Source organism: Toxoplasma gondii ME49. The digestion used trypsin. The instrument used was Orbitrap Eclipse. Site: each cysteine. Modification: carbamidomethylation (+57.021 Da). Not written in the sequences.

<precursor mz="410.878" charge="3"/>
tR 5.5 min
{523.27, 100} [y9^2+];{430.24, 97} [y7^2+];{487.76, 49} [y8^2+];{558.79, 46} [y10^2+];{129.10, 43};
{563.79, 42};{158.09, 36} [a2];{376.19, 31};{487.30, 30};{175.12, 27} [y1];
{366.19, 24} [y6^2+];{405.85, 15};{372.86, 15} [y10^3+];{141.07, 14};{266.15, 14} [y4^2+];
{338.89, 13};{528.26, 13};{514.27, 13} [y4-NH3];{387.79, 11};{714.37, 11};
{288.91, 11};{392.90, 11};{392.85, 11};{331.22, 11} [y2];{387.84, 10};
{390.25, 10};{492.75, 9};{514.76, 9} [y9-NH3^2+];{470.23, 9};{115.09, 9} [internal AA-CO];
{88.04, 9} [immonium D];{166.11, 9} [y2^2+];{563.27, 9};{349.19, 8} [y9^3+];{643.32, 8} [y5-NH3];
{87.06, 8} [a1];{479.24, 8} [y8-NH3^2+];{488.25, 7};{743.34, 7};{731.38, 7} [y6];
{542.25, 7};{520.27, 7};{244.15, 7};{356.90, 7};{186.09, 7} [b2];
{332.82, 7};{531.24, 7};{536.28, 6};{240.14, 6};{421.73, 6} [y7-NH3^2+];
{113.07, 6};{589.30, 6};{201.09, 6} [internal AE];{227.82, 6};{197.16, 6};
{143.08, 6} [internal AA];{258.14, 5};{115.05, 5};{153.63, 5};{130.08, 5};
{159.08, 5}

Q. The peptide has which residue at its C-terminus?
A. R = arginine.

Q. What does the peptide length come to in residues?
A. Residues: 11.

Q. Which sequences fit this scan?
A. NAADKAEAERR - confident, 99%